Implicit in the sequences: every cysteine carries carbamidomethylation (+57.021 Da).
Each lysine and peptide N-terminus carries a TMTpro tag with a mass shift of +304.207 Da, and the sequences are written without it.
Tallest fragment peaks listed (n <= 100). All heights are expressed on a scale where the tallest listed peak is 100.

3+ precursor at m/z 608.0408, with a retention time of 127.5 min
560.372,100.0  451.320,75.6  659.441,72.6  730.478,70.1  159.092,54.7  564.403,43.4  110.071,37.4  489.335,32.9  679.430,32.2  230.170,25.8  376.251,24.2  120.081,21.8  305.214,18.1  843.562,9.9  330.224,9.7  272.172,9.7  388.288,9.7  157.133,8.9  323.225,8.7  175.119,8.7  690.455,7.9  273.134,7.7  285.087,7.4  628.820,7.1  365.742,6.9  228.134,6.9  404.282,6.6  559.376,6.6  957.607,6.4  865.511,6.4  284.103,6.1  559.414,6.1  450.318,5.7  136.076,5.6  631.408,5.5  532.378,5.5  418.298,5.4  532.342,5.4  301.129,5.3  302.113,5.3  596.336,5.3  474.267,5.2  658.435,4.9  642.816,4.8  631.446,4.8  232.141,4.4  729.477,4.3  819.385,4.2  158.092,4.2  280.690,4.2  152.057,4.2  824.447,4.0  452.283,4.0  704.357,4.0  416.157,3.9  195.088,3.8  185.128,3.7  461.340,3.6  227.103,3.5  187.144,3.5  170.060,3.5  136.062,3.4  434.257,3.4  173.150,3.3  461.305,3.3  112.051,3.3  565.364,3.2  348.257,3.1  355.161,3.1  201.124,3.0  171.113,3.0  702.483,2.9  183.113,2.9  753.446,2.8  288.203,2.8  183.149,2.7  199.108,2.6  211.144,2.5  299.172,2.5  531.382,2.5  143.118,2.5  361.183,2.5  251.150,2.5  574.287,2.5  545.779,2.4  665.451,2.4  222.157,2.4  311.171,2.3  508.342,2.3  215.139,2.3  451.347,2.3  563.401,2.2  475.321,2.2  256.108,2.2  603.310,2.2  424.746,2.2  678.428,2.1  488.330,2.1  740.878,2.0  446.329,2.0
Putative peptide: ALAVALNWDIK [0.99]
Calculated monoisotopic mass: 1821.1010 Da | Error: -0.2 ppm | Explained intensity: 62% | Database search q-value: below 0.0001 | Observed mass: 1821.101 Da | Residues the ladder does not order: none
Fragment matches: internal AV-CO at 143.118; internal LA-CO at 157.133; imm(W) at 159.092; internal AV at 171.113; internal LA at 185.128; internal LN at 228.134; internal NW-CO at 273.134; internal ALN at 299.172; internal NW at 301.129; internal WD at 302.113; intact tag at 305.214; a1 at 348.257; b1 at 376.251; internal NWD at 416.157; y4-NH3^2+ at 424.746; y1 at 451.320; a2 at 461.340; b2 at 489.335; a3 at 532.378; b3 at 560.372; y2 at 564.403; a4 at 631.446; b4 at 659.441; y3 at 679.430; a5 at 702.483; b5 at 730.478; b6 at 843.562; y4 at 865.511; b7 at 957.607

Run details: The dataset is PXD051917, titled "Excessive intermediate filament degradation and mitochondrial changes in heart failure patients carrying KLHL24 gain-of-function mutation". The sample originates from Homo sapiens. Proteins were proteolysed with trypsin. MS/MS on Orbitrap Exploris 480, fragmentation by HCD.